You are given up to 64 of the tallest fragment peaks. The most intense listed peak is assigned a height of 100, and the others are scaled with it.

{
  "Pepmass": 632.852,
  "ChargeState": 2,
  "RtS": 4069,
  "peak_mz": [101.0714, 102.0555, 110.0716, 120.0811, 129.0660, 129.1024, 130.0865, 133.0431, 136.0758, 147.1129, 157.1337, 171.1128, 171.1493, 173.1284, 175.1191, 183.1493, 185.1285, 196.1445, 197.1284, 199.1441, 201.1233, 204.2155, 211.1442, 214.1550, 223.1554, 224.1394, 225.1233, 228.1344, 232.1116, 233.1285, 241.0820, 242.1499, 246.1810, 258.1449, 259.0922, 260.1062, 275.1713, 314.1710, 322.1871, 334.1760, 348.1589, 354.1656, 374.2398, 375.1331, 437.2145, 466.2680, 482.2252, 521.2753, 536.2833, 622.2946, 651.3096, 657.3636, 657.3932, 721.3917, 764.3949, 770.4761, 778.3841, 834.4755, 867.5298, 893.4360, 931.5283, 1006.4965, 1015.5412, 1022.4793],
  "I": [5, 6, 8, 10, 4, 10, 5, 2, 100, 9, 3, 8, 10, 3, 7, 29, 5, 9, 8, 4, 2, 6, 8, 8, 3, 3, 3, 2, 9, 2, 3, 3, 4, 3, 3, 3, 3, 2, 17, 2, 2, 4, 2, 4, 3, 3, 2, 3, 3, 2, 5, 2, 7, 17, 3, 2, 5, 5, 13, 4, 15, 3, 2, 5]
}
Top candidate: IGYPISLM[Oxidation]VQK
Probability: 99%
Other possibilities: n/a
Modifications: oxidation on M8
Matched intensity: 48%
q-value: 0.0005
Cleavage: one end was not made by the enzyme
Peaks accounted for: 147.1129 [y1], 275.1713 [y2], 374.2398 [y3], 521.2753 [y4], 721.3917 [y6], 834.4755 [y7], 931.5283 [y8], 466.2680 [y8 2+], 171.1128 [b2], 334.1760 [b3], 129.1024 [y1-H2O], 130.0865 [y1-NH3], 258.1449 [y2-NH3], 657.3932 [y6-CH4SO], 770.4761 [y7-CH4SO], 867.5298 [y8-CH4SO], 348.1589 [SLM[Oxidation] internal], 657.3636 [PISLM[Oxidation]V internal], 101.0714 [Imm-Q], 136.0758 [Imm-Y]

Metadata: The protein sample was treated with trypsin for digestion. The instrument in this experiment was Q Exactive.